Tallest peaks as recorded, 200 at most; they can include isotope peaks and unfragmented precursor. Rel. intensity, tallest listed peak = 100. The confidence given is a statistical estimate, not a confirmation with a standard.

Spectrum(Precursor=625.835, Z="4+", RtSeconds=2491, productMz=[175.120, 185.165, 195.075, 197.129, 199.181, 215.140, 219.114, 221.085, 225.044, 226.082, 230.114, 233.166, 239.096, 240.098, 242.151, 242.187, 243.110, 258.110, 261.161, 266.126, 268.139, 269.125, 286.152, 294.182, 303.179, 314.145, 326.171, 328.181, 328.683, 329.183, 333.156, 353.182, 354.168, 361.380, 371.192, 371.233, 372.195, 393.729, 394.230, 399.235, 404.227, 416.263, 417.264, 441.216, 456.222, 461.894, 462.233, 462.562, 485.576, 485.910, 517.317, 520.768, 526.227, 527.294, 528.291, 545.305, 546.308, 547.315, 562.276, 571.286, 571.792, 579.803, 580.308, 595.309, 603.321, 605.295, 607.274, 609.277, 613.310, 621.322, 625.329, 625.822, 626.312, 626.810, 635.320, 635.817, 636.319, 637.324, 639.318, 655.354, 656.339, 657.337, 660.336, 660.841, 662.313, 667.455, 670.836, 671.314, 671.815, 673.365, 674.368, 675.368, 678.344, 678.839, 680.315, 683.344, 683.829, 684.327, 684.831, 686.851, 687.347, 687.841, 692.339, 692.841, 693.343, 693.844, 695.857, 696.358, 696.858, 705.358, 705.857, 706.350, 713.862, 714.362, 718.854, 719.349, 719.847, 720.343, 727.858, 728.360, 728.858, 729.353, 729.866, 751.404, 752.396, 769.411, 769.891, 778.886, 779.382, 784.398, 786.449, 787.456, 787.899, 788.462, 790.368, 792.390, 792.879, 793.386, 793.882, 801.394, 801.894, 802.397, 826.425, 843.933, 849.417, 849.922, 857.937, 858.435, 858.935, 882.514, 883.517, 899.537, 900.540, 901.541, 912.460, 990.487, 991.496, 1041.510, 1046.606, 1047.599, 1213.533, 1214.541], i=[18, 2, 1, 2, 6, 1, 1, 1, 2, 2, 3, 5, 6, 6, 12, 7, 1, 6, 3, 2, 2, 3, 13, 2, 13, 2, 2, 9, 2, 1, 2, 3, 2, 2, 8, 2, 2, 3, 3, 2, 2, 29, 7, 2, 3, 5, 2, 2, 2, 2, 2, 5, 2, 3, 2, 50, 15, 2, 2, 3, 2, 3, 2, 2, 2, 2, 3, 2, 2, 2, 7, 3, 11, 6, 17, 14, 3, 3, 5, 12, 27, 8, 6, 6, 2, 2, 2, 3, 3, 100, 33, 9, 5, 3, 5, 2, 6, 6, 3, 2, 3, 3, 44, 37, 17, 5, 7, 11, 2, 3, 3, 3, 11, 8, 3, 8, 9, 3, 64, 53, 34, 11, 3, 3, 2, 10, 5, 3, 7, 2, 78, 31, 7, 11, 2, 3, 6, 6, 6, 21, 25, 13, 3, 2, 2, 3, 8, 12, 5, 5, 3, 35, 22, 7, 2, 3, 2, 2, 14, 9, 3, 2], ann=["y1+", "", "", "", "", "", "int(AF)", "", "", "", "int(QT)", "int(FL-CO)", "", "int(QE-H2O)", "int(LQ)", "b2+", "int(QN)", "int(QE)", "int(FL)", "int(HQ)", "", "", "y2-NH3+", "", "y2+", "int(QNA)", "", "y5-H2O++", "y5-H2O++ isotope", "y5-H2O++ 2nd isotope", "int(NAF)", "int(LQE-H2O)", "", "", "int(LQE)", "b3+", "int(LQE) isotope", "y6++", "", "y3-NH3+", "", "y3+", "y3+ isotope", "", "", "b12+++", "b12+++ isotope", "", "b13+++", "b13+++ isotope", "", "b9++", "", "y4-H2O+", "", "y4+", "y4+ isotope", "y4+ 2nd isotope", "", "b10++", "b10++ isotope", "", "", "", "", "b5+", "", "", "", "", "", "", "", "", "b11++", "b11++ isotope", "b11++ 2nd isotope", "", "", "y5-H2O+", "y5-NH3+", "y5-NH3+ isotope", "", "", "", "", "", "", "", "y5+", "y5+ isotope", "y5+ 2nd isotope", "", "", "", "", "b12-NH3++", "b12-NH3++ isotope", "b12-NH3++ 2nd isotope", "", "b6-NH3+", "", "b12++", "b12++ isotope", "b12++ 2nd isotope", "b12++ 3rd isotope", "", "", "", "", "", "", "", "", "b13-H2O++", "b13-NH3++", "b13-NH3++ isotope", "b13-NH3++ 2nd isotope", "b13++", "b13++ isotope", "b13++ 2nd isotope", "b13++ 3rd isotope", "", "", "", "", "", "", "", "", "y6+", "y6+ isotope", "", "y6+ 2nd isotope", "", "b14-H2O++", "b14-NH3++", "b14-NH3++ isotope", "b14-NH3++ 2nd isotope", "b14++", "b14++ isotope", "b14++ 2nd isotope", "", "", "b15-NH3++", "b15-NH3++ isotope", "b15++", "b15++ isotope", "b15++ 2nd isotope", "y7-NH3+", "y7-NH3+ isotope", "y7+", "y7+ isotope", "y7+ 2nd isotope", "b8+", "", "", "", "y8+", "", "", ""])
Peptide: IKESM(+15.99)VAHQTQNAFLLQEIQR
Reliability: very high
Chemical formula: C108H178N32O34S
Bonds covered: 16 of 20
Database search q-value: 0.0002
Protein: PH domain-containing protein DDB_G0275795 (DDB_G0275795, Q1ZXL0)
Position in protein: 677-697
Residues whose order the peaks leave open: I1-K2, S4-M5, V6-H8

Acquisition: Taxonomy: Dictyostelium discoideum. The study identifies the PripA-TbcrA complex acting as a Rab GAP cascade during macropinosome maturation in Dictyostelium. Proteins bound to PripA-GFP were pulled down with anti-GFP beads, separated by SDS-PAGE, and each lane was cut into three slices for LC-MS/MS. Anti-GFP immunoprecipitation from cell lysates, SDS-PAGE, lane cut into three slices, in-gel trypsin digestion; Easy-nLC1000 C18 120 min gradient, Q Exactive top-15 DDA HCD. Proteolytic enzyme: trypsin. Peptides were fragmented with HCD and the spectra were recorded on Q Exactive.